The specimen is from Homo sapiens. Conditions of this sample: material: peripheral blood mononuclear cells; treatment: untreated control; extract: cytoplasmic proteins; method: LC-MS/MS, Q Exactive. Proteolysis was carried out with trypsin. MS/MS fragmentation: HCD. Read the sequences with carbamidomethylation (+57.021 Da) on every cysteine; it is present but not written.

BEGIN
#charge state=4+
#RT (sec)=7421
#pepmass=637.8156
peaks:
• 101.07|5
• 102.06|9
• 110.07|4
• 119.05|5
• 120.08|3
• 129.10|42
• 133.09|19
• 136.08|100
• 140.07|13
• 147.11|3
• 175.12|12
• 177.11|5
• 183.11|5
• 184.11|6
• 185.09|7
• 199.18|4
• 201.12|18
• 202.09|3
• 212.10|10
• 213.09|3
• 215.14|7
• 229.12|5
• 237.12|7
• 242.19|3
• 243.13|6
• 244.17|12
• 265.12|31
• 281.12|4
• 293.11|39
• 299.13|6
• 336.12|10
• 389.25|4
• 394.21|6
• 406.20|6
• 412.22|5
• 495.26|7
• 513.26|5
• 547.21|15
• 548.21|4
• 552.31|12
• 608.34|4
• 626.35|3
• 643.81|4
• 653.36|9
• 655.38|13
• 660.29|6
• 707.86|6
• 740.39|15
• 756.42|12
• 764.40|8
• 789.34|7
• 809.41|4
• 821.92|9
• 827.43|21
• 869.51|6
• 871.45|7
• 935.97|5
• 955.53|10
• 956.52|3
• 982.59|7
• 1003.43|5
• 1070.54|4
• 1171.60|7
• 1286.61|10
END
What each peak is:
175.12 → y1
389.25 → y3
552.31 → y4
653.36 → y5
740.39 → y6
827.43 → y7
955.53 → y8
1171.60 → y10
1286.61 → y11
643.81 → y11++
707.86 → y12++
764.40 → y13++
821.92 → y14++
871.45 → y15++
935.97 → y16++
809.41 → y7-H2O
212.10 → b2-H2O
213.09 → b2-NH3
547.21 → b5-H2O
660.29 → b6-H2O
789.34 → b7-H2O
1003.43 → b9-H2O
101.07 → a1
201.12 → internal DI-CO
215.14 → internal TL
229.12 → internal DI
237.12 → internal TY-CO
242.19 → internal LK
243.13 → internal IE
265.12 → internal TY
336.12 → internal YGD
102.06 → Imm-E
136.08 → Imm-Y
Putative IDs:
  QTYGDIEVDLKDTDKSSTYTLR, 99%
Modifications: none
Formula: C109H174N28O42
Calculated mass: 2547.2340 Da
Precursor error: -0.3 ppm
Bonds covered: 14 of 21
Organism: Homo sapiens
Residues whose order the peaks leave open: Q1-I6, T13-D14, T20-L21